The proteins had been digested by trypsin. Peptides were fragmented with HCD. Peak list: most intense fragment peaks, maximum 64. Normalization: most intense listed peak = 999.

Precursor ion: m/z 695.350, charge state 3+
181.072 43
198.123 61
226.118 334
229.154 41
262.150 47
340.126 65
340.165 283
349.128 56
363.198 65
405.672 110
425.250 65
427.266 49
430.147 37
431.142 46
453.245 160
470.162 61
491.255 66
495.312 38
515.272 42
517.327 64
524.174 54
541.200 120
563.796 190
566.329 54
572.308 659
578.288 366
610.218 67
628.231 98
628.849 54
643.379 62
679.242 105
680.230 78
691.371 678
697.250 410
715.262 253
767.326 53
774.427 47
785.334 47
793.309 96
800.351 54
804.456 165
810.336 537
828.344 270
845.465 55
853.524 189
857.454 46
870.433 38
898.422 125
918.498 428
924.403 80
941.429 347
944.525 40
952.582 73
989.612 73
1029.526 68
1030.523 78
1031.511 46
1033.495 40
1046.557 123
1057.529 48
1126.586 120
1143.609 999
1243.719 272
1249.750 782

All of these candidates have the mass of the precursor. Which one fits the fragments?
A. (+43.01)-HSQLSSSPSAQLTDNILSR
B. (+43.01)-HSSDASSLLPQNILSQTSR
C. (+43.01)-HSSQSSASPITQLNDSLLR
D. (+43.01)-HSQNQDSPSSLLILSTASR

Select B ((+43.01)-HSSDASSLLPQNILSQTSR). Totals of matched b and y ions: 2 for A, 18 for B, 1 for C and 2 for D.

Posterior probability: 99%
Peaks accounted for: b1 = 181.072 | PQ-CO internal = 198.123 | PQ internal = 226.118 | y2 = 262.150 | b7-H2O++ = 349.128 | y3 = 363.198 | b8-H2O++ = 405.672 | LPQN internal = 453.245 | b4 = 470.162 | y4 = 491.255 | y9-NH3++ = 515.272 | b5 = 541.200 | y10-NH3++ = 563.796 | PQNIL internal = 566.329 | y10++ = 572.308 | y5 = 578.288 | b6-H2O = 610.218 | b6 = 628.231 | y11++ = 628.849 | y6 = 691.371 | b7-H2O = 697.250 | b7 = 715.262 | a8 = 800.351 | y7 = 804.456 | b8-H2O = 810.336 | b8 = 828.344 | y8 = 918.498 | b9 = 941.429 | y9-NH3 = 1029.526 | y9-NH3 M+1 = 1030.523 | y9 = 1046.557 | y10-NH3 = 1126.586 | y10 = 1143.609